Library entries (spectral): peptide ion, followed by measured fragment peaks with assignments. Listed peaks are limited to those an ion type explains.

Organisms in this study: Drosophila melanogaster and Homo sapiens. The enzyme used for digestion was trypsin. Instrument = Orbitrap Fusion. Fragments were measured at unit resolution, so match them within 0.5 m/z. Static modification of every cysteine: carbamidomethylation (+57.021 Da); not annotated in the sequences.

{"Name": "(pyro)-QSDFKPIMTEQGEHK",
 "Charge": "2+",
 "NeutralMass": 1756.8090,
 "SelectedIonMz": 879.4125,
 "Mz": [120.09,129.09,147.06,199.11,266.11,284.04,433.12,470.04,585.22,598.06,649.35,722.81,806.23,815.33,828.24,829.26,870.36,959.22,960.18,1072.28,1151.27,1152.22,1169.40,1170.41],
 "relInt": [36,100,6,5,4,9,9,7,14,7,13,7,5,9,12,4,21,13,6,5,6,4,75,36],
 "label": ["immonium F","y1-H2O","y1","b2","y2-H2O","y2","a4","y4","y10++","y5","y11++","y12++","b14++","y14-H2O++ or y14-NH3++","y7","y7 isotope","parent-H2O++","y8","y8 isotope","y9","y10-H2O","y10-H2O isotope","y10","y10 isotope"]}
P(correct): 99%

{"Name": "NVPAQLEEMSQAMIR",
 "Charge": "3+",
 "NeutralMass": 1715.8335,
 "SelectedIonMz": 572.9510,
 "Mz": [175.13,186.09,214.12,288.22,419.18,490.23,491.21,601.23,618.27,619.22,623.23,659.39,668.24,705.27,706.26,752.45,836.28,837.28,881.33,965.34,966.30,1094.39,1095.40,1207.51],
 "relInt": [19,100,28,14,20,43,8,7,25,7,7,8,25,55,14,23,27,10,9,29,9,21,9,10],
 "label": ["y1","a2","b2","y2","y3","y4","y4 isotope","y5-NH3","y5","y5 isotope","b6","y11-H2O++","y11++","y6","y6 isotope","y13++ or b7","y7","y7 isotope","b8","y8","y8 isotope","y9","y9 isotope","y10"]}
P(correct): 99%

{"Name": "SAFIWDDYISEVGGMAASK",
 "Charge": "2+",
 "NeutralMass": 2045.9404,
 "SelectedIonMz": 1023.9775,
 "Mz": [120.02,136.10,288.19,306.08,376.13,419.07,605.24,621.20,622.15,720.25,849.40,936.26,937.38,1049.32],
 "relInt": [86,21,20,100,36,22,23,63,18,40,25,77,42,34],
 "label": ["immonium F","immonium Y","b3-H2O or y3-NH3","b3","y4","b4","b5","y7","y7 isotope","y8 or b6","y9","y10","y10 isotope","y11"]}
P(correct): 99%

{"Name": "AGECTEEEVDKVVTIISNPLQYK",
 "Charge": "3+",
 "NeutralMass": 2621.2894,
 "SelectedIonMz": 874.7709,
 "Mz": [129.27,147.23,258.24,310.32,418.22,421.26,438.33,624.62,648.37,649.33,674.43,762.39,763.41,765.57,774.57,777.29,822.09,849.41,850.38,906.21,962.45,963.41,1005.27,1052.74,1075.52,1076.49,1103.25,1120.31,1176.52,1177.51,1275.58],
 "relInt": [56,11,16,24,10,14,18,13,78,32,25,34,16,27,18,10,12,100,50,14,81,46,20,11,28,18,20,16,48,34,11],
 "label": ["b2 or y1-H2O","y1","b3","y2","b4","y3-NH3","y3","b11++","y5","y5 isotope","b12++","y6","y6 isotope","b14-H2O++","b14++","b7","b15-H2O++","y7","y7 isotope","b8","y8","y8 isotope","b9","y18++","y9","y9 isotope","y19++","b10","y10","y10 isotope","y11"]}
P(correct): 99%